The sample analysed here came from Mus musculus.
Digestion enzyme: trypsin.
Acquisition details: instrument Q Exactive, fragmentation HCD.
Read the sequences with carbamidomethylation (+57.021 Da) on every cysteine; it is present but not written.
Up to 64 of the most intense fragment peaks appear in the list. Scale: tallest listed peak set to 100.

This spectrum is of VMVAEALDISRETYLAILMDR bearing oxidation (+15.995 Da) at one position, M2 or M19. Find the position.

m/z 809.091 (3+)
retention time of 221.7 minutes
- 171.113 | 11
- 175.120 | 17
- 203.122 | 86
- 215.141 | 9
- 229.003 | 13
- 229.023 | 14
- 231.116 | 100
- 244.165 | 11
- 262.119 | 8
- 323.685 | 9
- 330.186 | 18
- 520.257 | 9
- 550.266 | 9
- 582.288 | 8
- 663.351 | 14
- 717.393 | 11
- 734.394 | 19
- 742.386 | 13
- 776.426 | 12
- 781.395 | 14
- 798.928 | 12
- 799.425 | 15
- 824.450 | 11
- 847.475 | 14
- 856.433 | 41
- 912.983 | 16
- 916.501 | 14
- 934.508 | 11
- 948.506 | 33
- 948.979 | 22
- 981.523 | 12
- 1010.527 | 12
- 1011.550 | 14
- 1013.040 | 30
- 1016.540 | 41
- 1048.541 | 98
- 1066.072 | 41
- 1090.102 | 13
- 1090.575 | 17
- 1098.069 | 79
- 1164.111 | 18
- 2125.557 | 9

There is a fit between b2 at 231.116, y18^2 at 1048.541 and y19^2 at 1098.069 and M19, and none between b2 at 231.116, y18^2 at 1048.541 and y19^2 at 1098.069 and M2. The peptide is VMVAEALDISRETYLAILM(ox)DR, with the modification on M19.

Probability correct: 0.99
Peak identities:
* 231.116 = b2
* 1048.541 = y18^2
* 203.122 = a2
* 1098.069 = y19^2
* 1016.540 = y18-CH4SO^2
* 1066.072 = y19-CH4SO^2
* 856.433 = y14^2
* 948.506 = y16^2
* 734.394 = y6
* 330.186 = b3
* 175.120 = y1
* 912.983 = y15^2
* 799.425 = y13^2 13C
* 847.475 = y7
* 663.351 = y5
* 916.501 = y16-CH4SO^2
* 742.386 = y12^2
* 798.928 = y13^2
* 1010.527 = y8
* 171.113 = int VA
* 550.266 = y4